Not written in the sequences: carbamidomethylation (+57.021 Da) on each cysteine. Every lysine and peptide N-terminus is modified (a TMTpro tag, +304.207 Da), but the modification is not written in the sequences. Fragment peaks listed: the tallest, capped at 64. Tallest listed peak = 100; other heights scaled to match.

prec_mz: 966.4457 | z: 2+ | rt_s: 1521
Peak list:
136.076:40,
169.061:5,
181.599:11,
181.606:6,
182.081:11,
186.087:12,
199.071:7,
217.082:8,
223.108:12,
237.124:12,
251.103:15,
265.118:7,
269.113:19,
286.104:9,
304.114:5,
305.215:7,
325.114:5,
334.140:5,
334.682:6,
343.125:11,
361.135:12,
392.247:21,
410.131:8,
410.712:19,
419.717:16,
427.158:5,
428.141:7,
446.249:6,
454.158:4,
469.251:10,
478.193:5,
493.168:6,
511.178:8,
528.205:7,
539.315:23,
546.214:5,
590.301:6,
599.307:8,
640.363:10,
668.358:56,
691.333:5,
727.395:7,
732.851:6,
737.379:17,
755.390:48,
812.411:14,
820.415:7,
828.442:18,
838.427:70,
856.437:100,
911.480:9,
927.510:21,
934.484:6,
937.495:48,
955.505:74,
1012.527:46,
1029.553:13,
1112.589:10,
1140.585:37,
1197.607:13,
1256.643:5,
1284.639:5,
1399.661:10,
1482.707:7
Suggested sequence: SFESTVGQGSDTYSY
Match confidence: 0.99
Lower-ranked matches: none close
Formula: C78[13C]7H123N17[15N]2O32
Source protein: Cation-dependent mannose-6-phosphate receptor (M6pr, P24668)
Position in protein: 60-74
Taxon: Mus musculus
Order taken from the database: T12-Y13
Peak assignments: y1 (182.08), y2 (269.11), b1 (392.25), b2 (539.32), b3 (668.36), b4 (755.39), b5 (856.44), b6 (955.51), b7 (1012.53), b8 (1140.59), b9 (1197.61), b10 (1284.64), b11 (1399.66), y2-H2O (251.10), b4-H2O (737.38), b5-H2O (838.43), b6-H2O (937.50), b12-H2O (1482.71), a3 (640.36), a4 (727.40), a5 (828.44), a6 (927.51), a8 (1112.59), a10 (1256.64), internal GQ (186.09), internal ES-H2O (199.07), internal ES (217.08), internal TY-CO (237.12), internal TY (265.12), internal SDT-H2O (286.10), internal SDT (304.11), internal GSDT (361.14), imm. Y (136.08), whole tag (305.22)

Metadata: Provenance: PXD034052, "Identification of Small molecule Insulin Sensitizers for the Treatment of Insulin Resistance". Organism: Mus musculus. The sample: multiplex: pooled TMTpro-16plex channels of mixed experimental conditions. Enzyme used for proteolysis: trypsin. The fragmentation method was HCD, and the measurements were made on Orbitrap Eclipse.